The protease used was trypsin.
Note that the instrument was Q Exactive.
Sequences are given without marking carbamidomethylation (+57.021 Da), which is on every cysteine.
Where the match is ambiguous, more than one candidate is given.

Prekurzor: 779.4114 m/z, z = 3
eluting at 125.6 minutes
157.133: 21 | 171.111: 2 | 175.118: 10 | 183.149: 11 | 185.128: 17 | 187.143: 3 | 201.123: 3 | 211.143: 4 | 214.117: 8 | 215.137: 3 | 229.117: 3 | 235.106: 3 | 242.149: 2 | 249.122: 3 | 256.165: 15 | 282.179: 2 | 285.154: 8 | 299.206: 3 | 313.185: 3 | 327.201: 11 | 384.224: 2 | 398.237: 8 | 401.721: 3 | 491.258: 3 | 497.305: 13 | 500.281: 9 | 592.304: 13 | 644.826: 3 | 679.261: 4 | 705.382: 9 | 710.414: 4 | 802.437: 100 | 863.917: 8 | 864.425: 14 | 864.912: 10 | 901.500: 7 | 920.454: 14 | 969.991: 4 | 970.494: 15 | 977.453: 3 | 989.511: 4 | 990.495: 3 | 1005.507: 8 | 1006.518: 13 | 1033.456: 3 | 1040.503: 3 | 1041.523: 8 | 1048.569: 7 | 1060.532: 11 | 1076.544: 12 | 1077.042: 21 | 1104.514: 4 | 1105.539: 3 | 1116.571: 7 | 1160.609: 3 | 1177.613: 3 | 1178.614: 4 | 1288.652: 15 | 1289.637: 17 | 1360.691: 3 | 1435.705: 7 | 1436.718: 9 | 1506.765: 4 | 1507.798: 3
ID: AIAAAVLGDGQAVEFVPLTSQTR and a sodium ion in place of a proton (+21.982 Da), position not fixed by the fragments, probability 0.90
Interpreted peaks: 802.437 = y7+ | 157.133 = a2+ | 1077.042 = y21++ M+1 | 185.128 = b2+ | 256.165 = b3+ | 1288.652 = b14+ | 920.454 = y17++ | 864.425 = y16++ M+1 | 497.305 = b6+ | 592.304 = y5+ | 1076.544 = y21++ | 327.201 = b4+ | 183.149 = internal-PL-CO | 1060.532 = b12+ | 175.118 = y1+ | 1436.718 = b15+ M+1 | 705.382 = y6+ | 863.917 = y16++ | 214.117 = internal-AAA | 1005.507 = y19++ | 398.237 = b5+ | 901.500 = y8+ | 1048.569 = y9+ | 1435.705 = b15+ | 211.143 = internal-PL | 989.511 = b11+ | 1178.614 = y10+ M+1 | 969.991 = y18++ | 201.123 = internal-VE-CO | 229.117 = internal-VE | 1177.613 = y10+ | 313.185 = internal-AAAV | 491.258 = y4+ | 187.143 = internal-LT-CO | 299.206 = a4+ | 401.721 = y7++ | 215.137 = internal-LT | 242.149 = internal-AAV | 171.111 = internal-AV